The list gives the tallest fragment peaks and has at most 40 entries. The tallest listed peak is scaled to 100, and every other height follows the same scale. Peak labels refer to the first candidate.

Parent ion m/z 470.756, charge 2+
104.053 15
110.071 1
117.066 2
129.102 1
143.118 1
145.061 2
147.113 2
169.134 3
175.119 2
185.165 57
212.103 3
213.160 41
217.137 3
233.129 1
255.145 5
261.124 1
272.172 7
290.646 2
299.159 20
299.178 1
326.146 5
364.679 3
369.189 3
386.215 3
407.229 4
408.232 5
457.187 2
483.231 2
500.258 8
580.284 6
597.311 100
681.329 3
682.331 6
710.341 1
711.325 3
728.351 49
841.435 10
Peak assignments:
* 175.119 = y1 +R
* 272.172 = y2 +P
* 386.215 = y3 +N
* 500.258 = y4 +N
* 597.311 = y5 +P
* 299.159 = y5 2+
* 728.351 = y6 +M
* 364.679 = y6 2+
* 841.435 = y7 +L
* 213.160 = b2 +VL
* 255.145 = y2-NH3
* 369.189 = y3-NH3
* 483.231 = y4-NH3
* 580.284 = y5-NH3
* 290.646 = y5-NH3 2+
* 711.325 = y6-NH3
* 185.165 = a2
* 212.103 = internal PN
* 326.146 = internal PNN
* 457.187 = internal MPNN
* 104.053 = imm M
Ranking:
1. VLMPNNPR - very strong
Mods: none | Formula: C40H69N13O11S | Matched intensity: 90% | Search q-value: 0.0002 | Observed mass: 939.497 Da | Peptide ends: one end was not made by the enzyme | Order not shown by the fragments: none

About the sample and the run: The protein sample was treated with trypsin for digestion. Tandem mass spectra were obtained by HCD.